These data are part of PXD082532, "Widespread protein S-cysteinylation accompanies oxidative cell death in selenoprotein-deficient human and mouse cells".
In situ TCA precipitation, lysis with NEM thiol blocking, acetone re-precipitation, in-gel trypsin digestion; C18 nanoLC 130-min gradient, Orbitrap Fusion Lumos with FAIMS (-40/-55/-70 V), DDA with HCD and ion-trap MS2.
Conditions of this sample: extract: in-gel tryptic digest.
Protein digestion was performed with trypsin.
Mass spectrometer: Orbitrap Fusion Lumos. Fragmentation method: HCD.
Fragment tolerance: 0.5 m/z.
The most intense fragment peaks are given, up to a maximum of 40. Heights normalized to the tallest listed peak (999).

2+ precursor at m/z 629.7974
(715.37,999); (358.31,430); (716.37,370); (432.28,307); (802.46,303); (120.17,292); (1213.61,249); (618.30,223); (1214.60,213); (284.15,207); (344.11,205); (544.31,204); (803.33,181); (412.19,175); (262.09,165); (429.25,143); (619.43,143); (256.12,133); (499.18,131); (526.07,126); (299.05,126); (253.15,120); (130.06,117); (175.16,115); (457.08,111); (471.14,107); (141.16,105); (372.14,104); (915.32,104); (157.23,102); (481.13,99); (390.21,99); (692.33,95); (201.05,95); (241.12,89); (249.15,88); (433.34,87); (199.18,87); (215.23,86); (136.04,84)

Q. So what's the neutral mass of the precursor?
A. 1257.580 Da, calculated as (m/z − 1.00728) × 2.

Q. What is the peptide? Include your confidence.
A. C(+125.05)DLSPWAVSR
Conf.: 99%

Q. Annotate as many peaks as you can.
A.
mz,ion
157.23,y1-H2O
175.16,y1
201.05,a1
262.09,y2
344.11,b2
358.31,y6^2
429.25,a3
432.28,y4
433.34,y4 13C
457.08,b3
544.31,b4
618.30,y5
715.37,y6
716.37,y6 13C
802.46,y7
803.33,y7 13C

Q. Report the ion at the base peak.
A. mz=715.37; ion=y6; description=the last 6 residues (PWAVSR), charge 1+